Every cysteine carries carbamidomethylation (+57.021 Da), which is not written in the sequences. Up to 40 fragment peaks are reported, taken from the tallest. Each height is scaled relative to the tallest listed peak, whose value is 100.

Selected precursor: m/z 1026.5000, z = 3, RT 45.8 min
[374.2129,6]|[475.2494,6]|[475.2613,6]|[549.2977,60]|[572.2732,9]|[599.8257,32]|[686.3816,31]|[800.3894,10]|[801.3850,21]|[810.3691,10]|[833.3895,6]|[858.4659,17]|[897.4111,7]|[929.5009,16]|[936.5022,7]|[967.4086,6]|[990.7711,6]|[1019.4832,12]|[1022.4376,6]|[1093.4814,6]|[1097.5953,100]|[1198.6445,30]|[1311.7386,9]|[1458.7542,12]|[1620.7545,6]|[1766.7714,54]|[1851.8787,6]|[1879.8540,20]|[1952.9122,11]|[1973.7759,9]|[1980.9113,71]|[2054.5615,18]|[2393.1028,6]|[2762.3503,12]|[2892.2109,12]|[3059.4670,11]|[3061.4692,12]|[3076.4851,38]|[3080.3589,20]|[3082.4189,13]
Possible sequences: {"STQPASDIYEDEGILM(+15.99)ITPAATAPELTAR": "90%"}
Mods: oxidation on M16
Chemical formula: C132H213N33O49S
Explained intensity: 66%
Bond coverage: 9 of 28
Specificity: one end was not made by the enzyme
Assigned peaks: 686.3816 y6+, 858.4659 y8+ +TA, 929.5009 y9+ +A, 1097.5953 y11+ +PA, 549.2977 y11++, 1198.6445 y12+ +T, 599.8257 y12++, 1311.7386 y13+ +I, 1458.7542 y14+ +M(+15.99), 572.2732 b6+, 800.3894 b8+ +DI, 1766.7714 b16+, 1879.8540 b17+ +I, 1980.9113 b18+ +T, 1952.9122 a18+, 374.2129 int ILM(+15.99), 475.2613 int LM(+15.99)IT

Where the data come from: Species in the dataset: Saccharomyces cerevisiae and Escherichia coli str. K-12 substr. W3110. The sample: extract: newly synthesised protein eluate (amino acid-blocked streptavidin beads). Digestion protease: trypsin. For these measurements the instrument was Bruker Daltonics timsTOF series.